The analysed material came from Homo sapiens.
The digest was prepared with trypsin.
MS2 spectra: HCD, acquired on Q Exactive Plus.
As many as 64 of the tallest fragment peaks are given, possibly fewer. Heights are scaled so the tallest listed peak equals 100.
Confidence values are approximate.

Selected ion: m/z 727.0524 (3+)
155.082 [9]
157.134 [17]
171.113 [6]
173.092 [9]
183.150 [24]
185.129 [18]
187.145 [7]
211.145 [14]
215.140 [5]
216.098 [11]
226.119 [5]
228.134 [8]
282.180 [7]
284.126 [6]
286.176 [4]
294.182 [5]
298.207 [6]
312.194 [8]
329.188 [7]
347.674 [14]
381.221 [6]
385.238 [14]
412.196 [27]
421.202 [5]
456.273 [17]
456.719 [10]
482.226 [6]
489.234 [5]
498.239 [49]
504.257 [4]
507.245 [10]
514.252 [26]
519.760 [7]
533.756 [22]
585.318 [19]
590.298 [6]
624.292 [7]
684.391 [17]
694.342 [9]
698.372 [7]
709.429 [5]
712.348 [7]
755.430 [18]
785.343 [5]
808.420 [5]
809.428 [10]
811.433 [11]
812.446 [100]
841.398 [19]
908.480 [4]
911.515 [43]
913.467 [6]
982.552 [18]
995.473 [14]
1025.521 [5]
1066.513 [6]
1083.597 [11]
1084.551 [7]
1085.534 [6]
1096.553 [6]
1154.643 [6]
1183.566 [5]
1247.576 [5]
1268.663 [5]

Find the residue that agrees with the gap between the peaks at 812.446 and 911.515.
Observed 99.069, residue mass 99.068, matched to valine (V).

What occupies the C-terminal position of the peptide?
Lysine (K).

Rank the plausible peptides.
  LAPITSDPTEATAVGAVEASFK(+4): 99%

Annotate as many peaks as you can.
155.082	int AT-H2O
157.134	a2
171.113	int AV
173.092	int AT
183.150	int PI-CO
185.129	b2
187.145	int IT-CO
211.145	int PI
215.140	int IT
228.134	int AVG
282.180	b3
294.182	int PIT-H2O
298.207	y2
312.194	int PIT
385.238	y3
456.273	y4
514.252	int PITSD
585.318	y5
684.391	y6
698.372	b7
755.430	y7
812.446	y8
911.515	y9
982.552	y10
1025.521	b10
1083.597	y11
1096.553	b11
1154.643	y12

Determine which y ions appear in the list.
y2, y3, y4, y5, y6, y7, y8, y9, y10, y11 and y12.